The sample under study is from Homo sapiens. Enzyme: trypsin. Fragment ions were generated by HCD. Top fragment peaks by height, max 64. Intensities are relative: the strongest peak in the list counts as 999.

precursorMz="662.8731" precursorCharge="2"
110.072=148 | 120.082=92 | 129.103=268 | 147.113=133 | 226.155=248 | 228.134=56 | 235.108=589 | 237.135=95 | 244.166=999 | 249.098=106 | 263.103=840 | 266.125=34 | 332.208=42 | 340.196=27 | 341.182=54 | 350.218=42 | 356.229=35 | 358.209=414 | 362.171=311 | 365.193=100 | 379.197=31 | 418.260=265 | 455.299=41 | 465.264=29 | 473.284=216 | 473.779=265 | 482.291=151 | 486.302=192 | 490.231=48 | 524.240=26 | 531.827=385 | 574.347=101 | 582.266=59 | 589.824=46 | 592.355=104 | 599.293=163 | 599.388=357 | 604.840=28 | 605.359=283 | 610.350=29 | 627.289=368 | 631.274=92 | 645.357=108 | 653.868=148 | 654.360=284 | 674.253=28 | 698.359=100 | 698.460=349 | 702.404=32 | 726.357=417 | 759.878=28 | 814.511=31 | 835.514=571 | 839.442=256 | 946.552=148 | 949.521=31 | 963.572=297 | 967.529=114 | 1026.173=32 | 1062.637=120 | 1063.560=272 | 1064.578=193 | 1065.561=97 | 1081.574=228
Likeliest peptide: DFVQHVLKNPK (confidence 0.99)
Chemical formula: C61H97N17O16; Precursor mass error: +1.3 ppm; Explained intensity: 88%; Backbone bonds with an ion: 10 of 10; Protein's organism: Homo sapiens; Observed mass: 1323.732 Da
Peak annotations: 110.072 is H immonium, 120.082 is F immonium, 129.103 is y1-H2O, 147.113 is y1, 226.155 is y2-H2O, 228.134 is internal VQ, 235.108 is a2, 237.135 is internal HV, 244.166 is y2, 263.103 is b2, 266.125 is internal QH, 340.196 is y3-H2O, 341.182 is y3-NH3, 350.218 is internal HVL, 356.229 is internal LKN, 358.209 is y3, 362.171 is b3, 365.193 is internal VQH, 418.260 is y7^2, 455.299 is internal VLKN, 473.779 is y8-NH3^2, 482.291 is y8^2, 486.302 is y4, 490.231 is b4, 531.827 is y9^2, 589.824 is b10^2, 599.293 is a5, 599.388 is y5, 605.359 is y10^2, 627.289 is b5, 653.868 is prec-H2O^2, 654.360 is prec-NH3^2, 698.359 is a6, 698.460 is y6, 726.357 is b6, 835.514 is y7, 839.442 is b7, 946.552 is y8-NH3, 949.521 is b8-H2O, 963.572 is y8, 967.529 is b8, 1062.637 is y9, 1063.560 is b9-H2O, 1081.574 is b9